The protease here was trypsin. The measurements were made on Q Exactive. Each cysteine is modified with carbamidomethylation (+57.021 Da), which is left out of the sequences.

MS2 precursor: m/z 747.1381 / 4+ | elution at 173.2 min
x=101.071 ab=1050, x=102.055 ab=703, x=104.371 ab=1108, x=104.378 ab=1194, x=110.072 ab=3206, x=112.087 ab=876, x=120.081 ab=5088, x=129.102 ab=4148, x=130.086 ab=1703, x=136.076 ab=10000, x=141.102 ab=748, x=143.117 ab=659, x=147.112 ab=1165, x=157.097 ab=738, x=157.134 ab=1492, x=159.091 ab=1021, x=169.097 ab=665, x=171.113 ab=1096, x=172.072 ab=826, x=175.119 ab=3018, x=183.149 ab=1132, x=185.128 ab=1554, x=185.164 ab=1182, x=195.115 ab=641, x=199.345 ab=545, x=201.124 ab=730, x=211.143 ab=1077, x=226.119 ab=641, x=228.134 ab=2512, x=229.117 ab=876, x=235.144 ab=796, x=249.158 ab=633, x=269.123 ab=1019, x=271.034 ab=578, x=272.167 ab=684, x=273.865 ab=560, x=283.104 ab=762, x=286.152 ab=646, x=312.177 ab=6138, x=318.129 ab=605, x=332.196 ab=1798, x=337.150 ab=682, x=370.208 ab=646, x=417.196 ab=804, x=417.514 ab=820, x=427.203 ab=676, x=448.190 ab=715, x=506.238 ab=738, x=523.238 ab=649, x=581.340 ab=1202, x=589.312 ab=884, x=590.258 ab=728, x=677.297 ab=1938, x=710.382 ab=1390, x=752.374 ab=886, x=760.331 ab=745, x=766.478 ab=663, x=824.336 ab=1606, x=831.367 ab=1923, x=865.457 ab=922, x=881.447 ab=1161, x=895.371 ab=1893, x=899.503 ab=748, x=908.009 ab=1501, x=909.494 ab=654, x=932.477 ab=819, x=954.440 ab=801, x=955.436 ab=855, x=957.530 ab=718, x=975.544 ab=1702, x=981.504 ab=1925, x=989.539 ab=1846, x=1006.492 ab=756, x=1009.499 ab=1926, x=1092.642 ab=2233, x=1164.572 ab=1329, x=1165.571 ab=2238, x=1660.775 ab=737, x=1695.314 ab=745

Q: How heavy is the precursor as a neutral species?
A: The neutral mass is 2984.523 Da, from (m/z − 1.00728) × 4.

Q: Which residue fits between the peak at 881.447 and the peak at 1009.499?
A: Delta = 128.052; match: glutamine (Q) (residue mass 128.059).

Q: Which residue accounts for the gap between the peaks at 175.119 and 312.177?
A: A residue mass of 137.059, that of histidine (H), matches the observed gap of 137.058.

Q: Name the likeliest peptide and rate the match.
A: ERPVVENGQIVIRPINYLAM(ox)SYDHR, 99%

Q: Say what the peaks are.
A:
175.119: y1
312.177: y2
427.203: y3
590.258: y4
677.297: y5
824.336: y6
895.371: y7
448.190: y7++
932.477: y15++
286.152: b2
581.340: b5
710.382: b6
881.447: b8
1009.499: b9
908.009: b16++
989.539: b17++
760.331: y6-CH4SO
269.123: b2-NH3
899.503: b16-NH3++
102.055: a1
981.504: a9
101.071: immonium Q
110.072: immonium H
112.087: immonium R-NH3
136.076: immonium Y

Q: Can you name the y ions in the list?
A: y1, y2, y3, y4, y5, y6, y7 and y15.